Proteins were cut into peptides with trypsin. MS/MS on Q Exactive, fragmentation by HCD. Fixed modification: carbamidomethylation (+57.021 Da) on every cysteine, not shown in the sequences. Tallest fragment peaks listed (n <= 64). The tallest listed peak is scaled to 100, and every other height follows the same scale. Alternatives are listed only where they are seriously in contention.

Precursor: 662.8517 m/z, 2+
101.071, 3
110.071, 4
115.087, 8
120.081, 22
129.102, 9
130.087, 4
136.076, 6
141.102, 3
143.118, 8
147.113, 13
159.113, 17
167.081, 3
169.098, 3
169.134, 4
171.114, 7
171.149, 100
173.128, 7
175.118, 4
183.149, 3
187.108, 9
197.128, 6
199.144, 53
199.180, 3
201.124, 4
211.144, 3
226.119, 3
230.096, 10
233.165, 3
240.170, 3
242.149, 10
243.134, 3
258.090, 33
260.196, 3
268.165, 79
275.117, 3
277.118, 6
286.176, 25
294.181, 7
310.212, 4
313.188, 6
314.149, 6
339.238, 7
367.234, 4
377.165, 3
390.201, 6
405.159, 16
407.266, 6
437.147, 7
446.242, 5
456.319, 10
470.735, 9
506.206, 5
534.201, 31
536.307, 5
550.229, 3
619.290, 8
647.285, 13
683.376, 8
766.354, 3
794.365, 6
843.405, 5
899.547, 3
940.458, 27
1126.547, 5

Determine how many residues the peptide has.
Peptide length = 11 residues.

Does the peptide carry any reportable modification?
Modifications to report: none.

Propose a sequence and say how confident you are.
VVSVPCFELFK
Confidence in the match: 99%

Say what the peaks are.
147.113: y1, 294.181: y2, 407.266: y3, 536.307: y4, 683.376: y5, 843.405: y6, 940.458: y7, 470.735: y7^2, 199.144: b2, 286.176: b3, 129.102: y1-18, 130.087: y1-17, 268.165: b3-18, 367.234: b4-18, 171.149: a2, 159.113: int(VS-28), 169.098: int(VS-18), 169.134: int(VP-28), 187.108: int(VS), 197.128: int(VP), 230.096: int(PC-28), 243.134: int(EL), 258.090: int(PC), 277.118: int(FE), 390.201: int(FEL), 405.159: int(PCF), 437.147: int(CFE), 534.201: int(PCFE), 550.229: int(CFEL), 647.285: int(PCFEL), 120.081: Imm-F

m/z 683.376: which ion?
The ion y5 accounts for m/z 683.376: the last 5 residues (FELFK), charge 1+.